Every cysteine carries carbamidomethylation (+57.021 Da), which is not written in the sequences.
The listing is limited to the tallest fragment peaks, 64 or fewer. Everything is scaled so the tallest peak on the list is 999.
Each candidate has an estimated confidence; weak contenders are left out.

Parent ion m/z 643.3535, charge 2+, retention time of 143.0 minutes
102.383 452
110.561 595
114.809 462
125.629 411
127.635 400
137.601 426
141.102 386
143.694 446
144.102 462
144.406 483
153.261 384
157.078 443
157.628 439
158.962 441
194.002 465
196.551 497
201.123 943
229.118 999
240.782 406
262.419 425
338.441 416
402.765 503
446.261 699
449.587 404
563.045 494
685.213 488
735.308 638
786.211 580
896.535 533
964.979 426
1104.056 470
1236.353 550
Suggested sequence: DLLQQIEEGLK, 60%
Matched peaks:
102.383 452 ?
110.561 595 ?
114.809 462 ?
125.629 411 ?
127.635 400 ?
137.601 426 ?
141.102 386 ?
143.694 446 ?
144.102 462 ?
144.406 483 ?
153.261 384 ?
157.078 443 ?
157.628 439 ?
158.962 441 ?
194.002 465 ?
196.551 497 ?
201.123 943 a2
229.118 999 b2
240.782 406 ?
262.419 425 ?
338.441 416 ?
402.765 503 ?
446.261 699 y4
449.587 404 ?
563.045 494 ?
685.213 488 ?
735.308 638 ?
786.211 580 ?
896.535 533 ?
964.979 426 ?
1104.056 470 ?
1236.353 550 ?

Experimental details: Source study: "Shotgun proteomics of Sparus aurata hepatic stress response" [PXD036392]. Sample from Sparus aurata. Digest: trypsin. Measurements were performed with Q Exactive as the instrument.